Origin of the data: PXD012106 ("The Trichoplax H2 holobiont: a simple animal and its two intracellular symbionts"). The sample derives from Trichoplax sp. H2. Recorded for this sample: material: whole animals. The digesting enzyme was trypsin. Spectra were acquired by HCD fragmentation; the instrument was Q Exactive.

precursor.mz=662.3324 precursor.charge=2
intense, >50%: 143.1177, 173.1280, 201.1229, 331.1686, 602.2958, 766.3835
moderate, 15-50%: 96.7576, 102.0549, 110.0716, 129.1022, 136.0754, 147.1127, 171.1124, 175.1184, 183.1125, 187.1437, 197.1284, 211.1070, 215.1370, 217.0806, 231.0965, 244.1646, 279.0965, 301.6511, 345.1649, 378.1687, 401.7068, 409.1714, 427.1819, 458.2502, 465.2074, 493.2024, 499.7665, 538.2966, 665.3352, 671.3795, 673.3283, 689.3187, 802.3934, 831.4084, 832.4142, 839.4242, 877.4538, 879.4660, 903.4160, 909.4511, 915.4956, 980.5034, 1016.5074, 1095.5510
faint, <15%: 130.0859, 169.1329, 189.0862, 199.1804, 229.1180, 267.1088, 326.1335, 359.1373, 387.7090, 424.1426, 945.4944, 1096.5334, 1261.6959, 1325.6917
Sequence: EVDTLTGTNFAR (confident, 99%)
Molecular formula: C56H90N16O21
Theoretical neutral mass: 1322.6466 Da
Precursor mass error: +2.7 ppm
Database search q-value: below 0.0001
From protein: small monomeric GTPase (TRIADDRAFT_49948, B3RQZ5)
Position in protein: 129-140
Stretches of unproven order: E1-V2, D3-T4, G7-A11
Peak identities:
- a1, 102.0549
- y1, 175.1184
- a2, 201.1229
- b2-H2O, 211.1070
- b2, 229.1180
- b3-H2O, 326.1335
- b4-H2O, 427.1819
- y6, 665.3352
- y7, 766.3835
- y8, 879.4660